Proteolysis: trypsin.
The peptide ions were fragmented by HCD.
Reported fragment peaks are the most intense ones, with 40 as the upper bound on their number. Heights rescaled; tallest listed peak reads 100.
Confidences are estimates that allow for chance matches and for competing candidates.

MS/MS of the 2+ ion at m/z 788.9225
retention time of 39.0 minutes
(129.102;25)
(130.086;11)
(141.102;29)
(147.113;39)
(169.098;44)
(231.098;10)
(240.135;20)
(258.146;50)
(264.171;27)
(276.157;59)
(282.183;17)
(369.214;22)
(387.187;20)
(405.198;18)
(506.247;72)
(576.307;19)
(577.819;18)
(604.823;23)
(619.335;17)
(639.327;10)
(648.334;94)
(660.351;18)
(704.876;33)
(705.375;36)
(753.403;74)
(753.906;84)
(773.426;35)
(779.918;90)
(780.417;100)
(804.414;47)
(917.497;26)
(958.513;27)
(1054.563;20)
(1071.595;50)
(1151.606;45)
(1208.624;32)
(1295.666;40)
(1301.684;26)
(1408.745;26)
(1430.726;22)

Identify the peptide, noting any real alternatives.
1. APLSGPHINAITEEK | 0.99

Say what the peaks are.
147.113 is y1, 276.157 is y2, 405.198 is y3, 506.247 is y4, 619.335 is y5, 804.414 is y7, 917.497 is y8, 1054.563 is y9, 1151.606 is y10, 576.307 is y10(2+), 1208.624 is y11, 604.823 is y11(2+), 1295.666 is y12, 648.334 is y12(2+), 1408.745 is y13, 704.876 is y13(2+), 753.403 is y14(2+), 169.098 is b2, 282.183 is b3, 369.214 is b4, 660.351 is b7, 773.426 is b8, 958.513 is b10, 1071.595 is b11, 1301.684 is b13, 1430.726 is b14, 129.102 is y1-H2O, 130.086 is y1-NH3, 258.146 is y2-H2O, 387.187 is y3-H2O, 639.327 is y12-H2O(2+), 264.171 is b3-H2O, 577.819 is b12-H2O(2+), 141.102 is a2, 779.918 is precursor-H2O(2+), 780.417 is precursor-NH3(2+), 231.098 is internal TE, 705.375 is y13(2+) isotope, 753.906 is y14(2+) isotope

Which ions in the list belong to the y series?
y1, y2, y3, y4, y5, y7, y8, y9, y10, y11, y12, y13 and y14.